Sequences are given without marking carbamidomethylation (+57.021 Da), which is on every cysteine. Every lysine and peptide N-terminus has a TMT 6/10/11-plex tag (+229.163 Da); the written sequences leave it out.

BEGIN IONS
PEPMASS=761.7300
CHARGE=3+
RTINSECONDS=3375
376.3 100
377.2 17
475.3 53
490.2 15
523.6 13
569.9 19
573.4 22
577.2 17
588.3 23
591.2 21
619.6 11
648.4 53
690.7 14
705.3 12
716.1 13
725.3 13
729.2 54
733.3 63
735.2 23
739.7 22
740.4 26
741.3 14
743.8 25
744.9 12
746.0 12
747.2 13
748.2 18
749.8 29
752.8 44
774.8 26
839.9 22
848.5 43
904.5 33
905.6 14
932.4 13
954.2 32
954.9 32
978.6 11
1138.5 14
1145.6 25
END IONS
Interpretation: FLSPEENVCNEM[Oxidation]LVK
Est. probability: 99%
Calculated monoisotopic mass: 2282.1692 Da | Error: -0.5 ppm | Bonds covered: 10 of 14 | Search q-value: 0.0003 | Source protein: Polyamine-transporting ATPase 13A3 (ATP13A3, Q9H7F0) | Location: 521-535 | Taxon: Homo sapiens | Observed mass: 2282.168 Da | Stretches of unproven order: F1-L2, P4-E6, N10-E11
Ions assigned: [(376.3, "y1"), (475.3, "y2"), (490.2, "b2"), (523.6, "b7++"), (569.9, "y7++"), (573.4, "b8++"), (577.2, "b3"), (588.3, "y3"), (619.6, "y8++"), (735.2, "y4"), (774.8, "b11++"), (848.5, "b12++"), (932.4, "b6"), (954.9, "b14++"), (978.6, "y6"), (1138.5, "y7"), (1145.6, "b8")]

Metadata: Material from Homo sapiens was analysed. Sample conditions: material: cells (streptavidin-enriched proximity-labeled proteins); genotype: doxycycline-inducible AT1R-APEX overexpression; extract: biotin-streptavidin enrichment; method: TMT multiplexed labeling, Orbitrap. Protease used: trypsin. For these spectra the fragmentation method was CID. MS2 resolution: low (0.5 m/z tolerance).